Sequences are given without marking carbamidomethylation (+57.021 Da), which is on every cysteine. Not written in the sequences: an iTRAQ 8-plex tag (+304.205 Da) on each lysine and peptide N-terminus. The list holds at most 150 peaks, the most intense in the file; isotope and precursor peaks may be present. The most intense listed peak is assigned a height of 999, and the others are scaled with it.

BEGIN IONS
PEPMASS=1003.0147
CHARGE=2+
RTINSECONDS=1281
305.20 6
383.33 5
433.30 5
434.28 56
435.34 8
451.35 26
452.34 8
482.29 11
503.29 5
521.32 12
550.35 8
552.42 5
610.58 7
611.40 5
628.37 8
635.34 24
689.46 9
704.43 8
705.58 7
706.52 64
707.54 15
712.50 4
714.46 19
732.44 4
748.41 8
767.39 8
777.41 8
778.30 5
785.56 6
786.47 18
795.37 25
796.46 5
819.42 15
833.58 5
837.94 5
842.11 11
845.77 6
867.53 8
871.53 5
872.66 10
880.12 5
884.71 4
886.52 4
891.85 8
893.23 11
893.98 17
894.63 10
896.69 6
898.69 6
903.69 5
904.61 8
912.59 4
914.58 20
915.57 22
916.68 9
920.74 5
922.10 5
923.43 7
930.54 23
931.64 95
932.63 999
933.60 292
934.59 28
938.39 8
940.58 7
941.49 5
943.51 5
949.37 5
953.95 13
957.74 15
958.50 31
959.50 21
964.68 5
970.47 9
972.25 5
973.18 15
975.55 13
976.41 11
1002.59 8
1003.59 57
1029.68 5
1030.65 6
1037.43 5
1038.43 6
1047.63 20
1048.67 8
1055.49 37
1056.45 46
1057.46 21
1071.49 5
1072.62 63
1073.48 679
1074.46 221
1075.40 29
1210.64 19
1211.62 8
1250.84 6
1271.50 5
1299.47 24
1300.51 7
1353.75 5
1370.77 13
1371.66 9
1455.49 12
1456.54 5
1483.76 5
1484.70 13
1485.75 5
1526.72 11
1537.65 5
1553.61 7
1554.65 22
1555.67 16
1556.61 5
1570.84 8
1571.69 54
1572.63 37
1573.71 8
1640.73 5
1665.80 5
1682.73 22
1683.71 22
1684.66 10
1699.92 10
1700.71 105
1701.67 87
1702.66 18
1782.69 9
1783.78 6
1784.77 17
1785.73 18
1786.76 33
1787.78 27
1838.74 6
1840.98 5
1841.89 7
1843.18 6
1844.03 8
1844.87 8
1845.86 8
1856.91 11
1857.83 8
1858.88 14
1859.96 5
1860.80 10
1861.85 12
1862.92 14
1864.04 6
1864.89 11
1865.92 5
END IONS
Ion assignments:
451.35 y1
452.34 y1 iso1
635.34 b3
706.52 y3
707.54 y3 iso1
795.37 b4
796.46 b4 iso1
915.57 y5-NH3
916.68 y5-NH3 iso1
930.54 a5
932.63 y5
933.60 y5 iso1
958.50 b5
959.50 b5 iso1
1047.63 y6
1048.67 y6 iso1
1055.49 b6-H2O
1056.45 b6-NH3
1057.46 b6-NH3 iso1
1073.48 b6
1074.46 b6 iso1
1299.47 b8
1300.51 b8 iso1
1554.65 b10
1555.67 b10 iso1
1571.69 y10
1572.63 y10 iso1
Peptide matches:
1) ESNCYDPERVK	secure
PTMs: only the fixed ones
Molecular formula: C71[13C]14H137N23[15N]2O28S
Error: -2.4 ppm
Intensity explained: 64%
Source protein: Clathrin heavy chain 1 (Cltc, P11442)
Position in protein: 750-760
Order taken from the database: S2-N3, P7-E8, R9-V10

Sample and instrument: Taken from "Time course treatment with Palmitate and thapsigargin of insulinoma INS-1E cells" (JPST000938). The biological material was derived from Rattus rattus. Sample details: material: INS-1E insulinoma cells; strain: INS-1E. Proteins were digested with trypsin. Fragmentation by CID; spectra measured on LTQ Orbitrap Velos. Fragment m/z values are accurate only to about 0.5.